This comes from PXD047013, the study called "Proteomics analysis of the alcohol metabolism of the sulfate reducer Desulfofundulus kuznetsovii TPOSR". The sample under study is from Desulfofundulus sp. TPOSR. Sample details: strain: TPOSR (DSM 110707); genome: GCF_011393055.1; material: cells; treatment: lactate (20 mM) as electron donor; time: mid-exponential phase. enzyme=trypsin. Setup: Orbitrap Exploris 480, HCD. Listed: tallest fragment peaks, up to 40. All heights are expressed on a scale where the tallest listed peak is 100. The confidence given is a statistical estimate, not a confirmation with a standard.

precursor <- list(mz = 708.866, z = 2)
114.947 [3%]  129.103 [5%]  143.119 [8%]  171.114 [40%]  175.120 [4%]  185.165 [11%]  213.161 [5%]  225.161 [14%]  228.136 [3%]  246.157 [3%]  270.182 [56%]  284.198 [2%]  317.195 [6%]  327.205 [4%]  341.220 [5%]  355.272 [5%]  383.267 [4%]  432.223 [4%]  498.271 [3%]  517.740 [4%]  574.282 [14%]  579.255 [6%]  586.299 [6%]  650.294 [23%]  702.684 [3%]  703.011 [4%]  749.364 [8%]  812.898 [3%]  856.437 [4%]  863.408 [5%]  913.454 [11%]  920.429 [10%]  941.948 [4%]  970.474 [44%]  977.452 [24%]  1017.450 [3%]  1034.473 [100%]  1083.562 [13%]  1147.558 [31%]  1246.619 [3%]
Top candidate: VAVLGGGNVAM(ox)DAAR, uncertain; else VAVIGGGNVAM(ox)DAAR, uncertain
Leucine and isoleucine cannot be told apart here.
Fragment matches (best match):
m/z 143.119: a(2)
m/z 171.114: b(2)
m/z 175.120: y(1)
m/z 185.165: VL-CO internal
m/z 213.161: VL internal
m/z 228.136: LGG internal
m/z 246.157: y(2)
m/z 270.182: b(3)
m/z 284.198: AVL internal
m/z 317.195: y(3)
m/z 327.205: VLGG internal
m/z 341.220: AVLG internal
m/z 355.272: a(4)
m/z 383.267: b(4)
m/z 432.223: y(4)
m/z 517.740: y(11)++
m/z 574.282: y(12)++
m/z 579.255: y(5)
m/z 586.299: y(6)-CH4SO
m/z 650.294: y(6)
m/z 749.364: y(7)
m/z 863.408: y(8)
m/z 913.454: y(10)-CH4SO
m/z 920.429: y(9)
m/z 970.474: y(11)-CH4SO
m/z 977.452: y(10)
m/z 1017.450: y(11)-NH3
m/z 1034.473: y(11)
m/z 1083.562: y(12)-CH4SO
m/z 1147.558: y(12)
m/z 1246.619: y(13)